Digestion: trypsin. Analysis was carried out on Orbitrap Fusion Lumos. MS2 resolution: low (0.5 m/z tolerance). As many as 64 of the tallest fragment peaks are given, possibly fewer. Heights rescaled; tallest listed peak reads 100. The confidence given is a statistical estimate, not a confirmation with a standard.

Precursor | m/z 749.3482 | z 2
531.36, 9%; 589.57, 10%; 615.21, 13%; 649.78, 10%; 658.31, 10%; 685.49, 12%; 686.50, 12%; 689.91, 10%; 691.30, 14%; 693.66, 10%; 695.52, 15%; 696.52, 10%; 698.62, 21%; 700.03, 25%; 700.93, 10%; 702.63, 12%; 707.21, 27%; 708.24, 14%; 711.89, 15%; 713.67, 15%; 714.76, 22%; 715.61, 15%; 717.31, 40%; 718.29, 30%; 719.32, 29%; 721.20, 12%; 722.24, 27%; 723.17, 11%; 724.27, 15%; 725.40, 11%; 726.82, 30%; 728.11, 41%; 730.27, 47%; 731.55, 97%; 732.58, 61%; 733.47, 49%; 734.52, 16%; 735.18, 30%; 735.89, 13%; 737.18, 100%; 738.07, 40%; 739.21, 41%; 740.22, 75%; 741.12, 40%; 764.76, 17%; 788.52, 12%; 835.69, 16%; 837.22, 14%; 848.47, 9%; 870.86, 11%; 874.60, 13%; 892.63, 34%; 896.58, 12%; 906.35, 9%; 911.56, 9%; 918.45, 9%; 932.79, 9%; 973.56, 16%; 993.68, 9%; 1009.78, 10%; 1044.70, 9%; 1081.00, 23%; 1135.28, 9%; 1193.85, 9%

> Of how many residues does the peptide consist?
It contains 17 residues.

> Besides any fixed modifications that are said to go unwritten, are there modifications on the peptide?
Yes, oxidation on M11.

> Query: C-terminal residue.
K, lysine.

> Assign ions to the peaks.
740.22 p-18^2
892.63 y10
764.76 y8
835.69 y9
693.66 y7
993.68 y11
1193.85 b14

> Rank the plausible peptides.
ASGSDSTGAAM[+15.9949]AAVASK
Confidence in the match: 0.99

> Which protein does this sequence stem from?
Methyltransferase type 11 domain-containing protein (SELMODRAFT_175008, D8RWZ5), residues 37 to 53.

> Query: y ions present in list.
y7, y8, y9, y10 and y11.

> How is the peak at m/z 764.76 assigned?
At m/z 764.76: y8, corresponding to the last 8 residues (AMAAVASK), charge 1+.

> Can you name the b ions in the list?
b14.